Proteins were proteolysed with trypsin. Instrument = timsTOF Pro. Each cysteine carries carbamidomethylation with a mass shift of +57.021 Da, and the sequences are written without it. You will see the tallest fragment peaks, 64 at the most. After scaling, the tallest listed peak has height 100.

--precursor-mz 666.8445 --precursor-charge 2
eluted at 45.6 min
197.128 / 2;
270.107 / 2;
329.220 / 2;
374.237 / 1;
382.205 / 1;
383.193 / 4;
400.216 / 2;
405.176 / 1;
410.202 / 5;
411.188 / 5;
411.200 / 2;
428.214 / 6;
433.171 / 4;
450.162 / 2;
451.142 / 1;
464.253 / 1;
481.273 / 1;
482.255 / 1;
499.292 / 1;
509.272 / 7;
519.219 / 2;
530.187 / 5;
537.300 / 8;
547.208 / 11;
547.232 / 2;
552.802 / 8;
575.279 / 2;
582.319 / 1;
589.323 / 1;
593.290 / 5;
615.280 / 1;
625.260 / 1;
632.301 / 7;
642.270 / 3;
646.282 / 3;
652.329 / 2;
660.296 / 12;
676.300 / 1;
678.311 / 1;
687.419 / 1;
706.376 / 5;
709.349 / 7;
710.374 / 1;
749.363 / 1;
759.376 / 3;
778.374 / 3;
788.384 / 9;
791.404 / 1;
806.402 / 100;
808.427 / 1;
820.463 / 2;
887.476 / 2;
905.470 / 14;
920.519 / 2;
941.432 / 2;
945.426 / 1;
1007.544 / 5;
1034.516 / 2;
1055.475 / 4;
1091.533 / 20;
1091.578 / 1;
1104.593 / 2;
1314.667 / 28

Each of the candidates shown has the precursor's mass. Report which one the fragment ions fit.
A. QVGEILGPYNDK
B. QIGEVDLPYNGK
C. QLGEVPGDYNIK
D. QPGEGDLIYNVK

Answer: C, QLGEVPGDYNIK.

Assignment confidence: 0.99
Fragment matches: 197.128 (int(VP)); 270.107 (int(PGD)); 374.237 (y3); 383.193 (int(GEVP)); 400.216 (a4); 410.202 (b4-H2O); 411.188 (b4-NH3); 428.214 (b4); 433.171 (int(PGDY)); 450.162 (int(GDYN)); 509.272 (b5-H2O); 537.300 (y4); 652.329 (y5); 660.296 (int(PGDYNI)); 709.349 (y6); 778.374 (b8-H2O); 788.384 (y7-H2O); 806.402 (y7); 905.470 (y8); 941.432 (b9-H2O); 1034.516 (y9); 1055.475 (b10-H2O); 1091.533 (y10)